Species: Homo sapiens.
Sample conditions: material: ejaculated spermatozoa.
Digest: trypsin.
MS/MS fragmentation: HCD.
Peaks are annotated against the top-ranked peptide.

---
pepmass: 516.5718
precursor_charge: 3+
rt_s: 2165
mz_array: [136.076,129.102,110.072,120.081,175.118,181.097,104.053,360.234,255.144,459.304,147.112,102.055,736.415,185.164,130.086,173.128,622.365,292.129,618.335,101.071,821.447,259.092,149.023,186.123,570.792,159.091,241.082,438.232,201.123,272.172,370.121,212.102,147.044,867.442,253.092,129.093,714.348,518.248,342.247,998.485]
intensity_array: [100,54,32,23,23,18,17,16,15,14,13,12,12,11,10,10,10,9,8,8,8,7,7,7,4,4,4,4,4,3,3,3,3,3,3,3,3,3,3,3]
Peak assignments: {"175.12": "y1+", "360.23": "y3+", "459.30": "y4+", "622.37": "y5+", "736.42": "y6+", "867.44": "y7+", "998.49": "y8+", "292.13": "b2+", "186.12": "int. GK", "241.08": "int. EE-H2O", "259.09": "int. EE", "101.07": "immonium Q", "102.06": "immonium E", "104.05": "immonium M", "136.08": "immonium Y"}
Peptide call: YQEEMMNYVGKR
Confidence: confident
Elemental formula: C66H102N18O21S2
Theoretical neutral mass: 1546.6908 Da
Protein: High mobility group protein B4 (HMGB4, Q8WW32)
Location: 71-82
Observed mass: 1546.694 Da
Residues the ladder does not order: Y1-Q2, G10-K11